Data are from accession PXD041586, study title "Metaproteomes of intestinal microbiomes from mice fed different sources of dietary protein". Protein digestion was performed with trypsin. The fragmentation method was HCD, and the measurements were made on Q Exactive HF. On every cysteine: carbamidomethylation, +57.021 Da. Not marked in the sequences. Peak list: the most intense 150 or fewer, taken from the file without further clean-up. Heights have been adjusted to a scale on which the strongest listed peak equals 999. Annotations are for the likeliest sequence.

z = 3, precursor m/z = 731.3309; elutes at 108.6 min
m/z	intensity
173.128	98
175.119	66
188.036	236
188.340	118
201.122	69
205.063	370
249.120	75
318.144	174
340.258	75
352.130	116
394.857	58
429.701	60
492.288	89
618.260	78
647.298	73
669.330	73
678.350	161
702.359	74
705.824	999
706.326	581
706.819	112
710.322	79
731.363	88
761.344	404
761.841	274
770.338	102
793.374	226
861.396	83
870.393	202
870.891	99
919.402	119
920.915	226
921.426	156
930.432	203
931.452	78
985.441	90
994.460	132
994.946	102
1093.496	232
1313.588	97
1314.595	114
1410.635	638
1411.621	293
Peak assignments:
mz,ion
175.119,y1+ +R
492.288,y4+ +FGI
678.350,y6+ +GE
793.374,y7+ +D
930.432,y8+ +H
1093.496,y9+ +Y
1313.588,y11+ +GY
1410.635,y12+ +P
705.824,y12++
770.338,y13++ +E
870.393,y15++ +SI
920.915,y16++ +T
994.460,y17++ +F
205.063,b2+ +GM(ox)
352.130,b3+ +F
761.344,y13-H2O++
861.396,y15-H2O++
985.441,y17-H2O++
173.128,internal SI-CO
201.122,internal SI
249.120,internal FT
318.144,internal PGY
618.260,internal PGYYH
706.326,y12++ iso1
761.841,y13-H2O++ iso1
870.891,y15++ iso1
1314.595,y11+ iso1
Interpretation: GM(ox)FTSIEPGYYHDGEFGIR - 99%
Modified residues: oxidation on M2; Elemental formula: C99H138N24O31S; Monoisotopic mass: 2190.9681 Da; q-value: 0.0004; Observed mass: 2190.971 Da